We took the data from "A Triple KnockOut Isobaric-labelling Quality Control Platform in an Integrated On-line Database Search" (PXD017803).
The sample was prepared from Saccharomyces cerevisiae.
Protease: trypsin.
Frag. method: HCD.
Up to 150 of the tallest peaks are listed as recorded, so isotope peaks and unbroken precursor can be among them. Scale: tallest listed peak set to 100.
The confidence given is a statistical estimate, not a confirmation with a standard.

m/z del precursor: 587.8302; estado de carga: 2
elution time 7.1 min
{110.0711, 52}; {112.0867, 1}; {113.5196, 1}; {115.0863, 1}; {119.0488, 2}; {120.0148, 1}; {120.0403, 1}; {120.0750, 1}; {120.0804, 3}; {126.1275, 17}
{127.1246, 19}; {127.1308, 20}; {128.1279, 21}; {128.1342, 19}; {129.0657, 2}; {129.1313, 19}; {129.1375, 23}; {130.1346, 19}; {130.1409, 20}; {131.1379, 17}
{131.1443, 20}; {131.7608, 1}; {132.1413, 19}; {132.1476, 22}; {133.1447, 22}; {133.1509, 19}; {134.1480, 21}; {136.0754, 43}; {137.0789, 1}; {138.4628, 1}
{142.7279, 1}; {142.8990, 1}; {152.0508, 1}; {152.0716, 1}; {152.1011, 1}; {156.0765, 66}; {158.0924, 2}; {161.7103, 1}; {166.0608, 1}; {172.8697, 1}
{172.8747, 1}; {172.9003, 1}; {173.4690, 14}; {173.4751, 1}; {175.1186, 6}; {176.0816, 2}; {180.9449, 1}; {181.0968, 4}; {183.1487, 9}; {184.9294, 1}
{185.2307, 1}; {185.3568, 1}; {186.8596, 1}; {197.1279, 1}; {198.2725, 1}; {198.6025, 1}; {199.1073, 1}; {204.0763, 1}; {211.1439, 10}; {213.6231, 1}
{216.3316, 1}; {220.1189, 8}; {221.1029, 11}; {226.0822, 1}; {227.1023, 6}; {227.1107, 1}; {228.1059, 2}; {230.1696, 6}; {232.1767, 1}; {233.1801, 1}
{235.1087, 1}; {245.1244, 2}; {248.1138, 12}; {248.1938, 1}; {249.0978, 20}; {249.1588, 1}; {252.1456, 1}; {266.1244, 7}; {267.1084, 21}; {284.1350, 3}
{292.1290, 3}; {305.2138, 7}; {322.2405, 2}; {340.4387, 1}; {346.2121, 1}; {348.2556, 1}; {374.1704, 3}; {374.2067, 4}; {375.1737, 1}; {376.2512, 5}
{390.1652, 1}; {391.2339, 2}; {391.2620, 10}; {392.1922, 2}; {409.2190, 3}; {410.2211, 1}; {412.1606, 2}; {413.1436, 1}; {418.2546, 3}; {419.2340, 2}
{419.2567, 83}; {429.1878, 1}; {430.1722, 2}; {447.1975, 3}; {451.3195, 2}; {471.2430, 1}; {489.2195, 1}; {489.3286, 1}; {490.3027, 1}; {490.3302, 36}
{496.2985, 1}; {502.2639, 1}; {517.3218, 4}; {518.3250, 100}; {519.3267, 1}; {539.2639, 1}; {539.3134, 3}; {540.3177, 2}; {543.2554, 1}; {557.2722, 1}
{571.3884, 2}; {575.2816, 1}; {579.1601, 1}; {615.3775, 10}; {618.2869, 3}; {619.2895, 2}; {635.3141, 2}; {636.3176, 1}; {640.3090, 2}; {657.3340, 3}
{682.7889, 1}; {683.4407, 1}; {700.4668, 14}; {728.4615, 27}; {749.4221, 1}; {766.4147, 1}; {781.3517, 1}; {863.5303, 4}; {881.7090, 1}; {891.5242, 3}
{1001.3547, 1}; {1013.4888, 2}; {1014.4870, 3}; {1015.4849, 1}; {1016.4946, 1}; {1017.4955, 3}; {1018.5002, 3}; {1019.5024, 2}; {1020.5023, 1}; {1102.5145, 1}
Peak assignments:
156.0765,y1
284.1350,y2
447.1975,y3
657.3340,y5
419.2567,b1
518.3250,b2
615.3775,b3
728.4615,b4
891.5242,b5
266.1244,y2-18
267.1084,y2-17
429.1878,y3-18
430.1722,y3-17
543.2554,y4-17
640.3090,y5-17
391.2620,a1
490.3302,a2
700.4668,a4
863.5303,a5
183.1487,internal-PL-28
197.1279,internal-VP
211.1439,internal-PL
292.1290,internal-YQ
374.2067,internal-PLY
502.2639,internal-PLYQ
110.0711,imm. H
136.0754,imm. Y
305.2138,tag ion
137.0789,imm. Y iso1
519.3267,b2 iso1
Top hit: [iTRAQ8plex]-NVPLYQH
Chance of being right: 0.99
Not ruled out: nothing close
Chemical formula: C47[13C]7H83N14[15N]O14; Error: +0.8 ppm; Bond coverage: 6 of 6; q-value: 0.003; Taxon: Saccharomyces cerevisiae; Precursor neutral mass: 1173.646 Da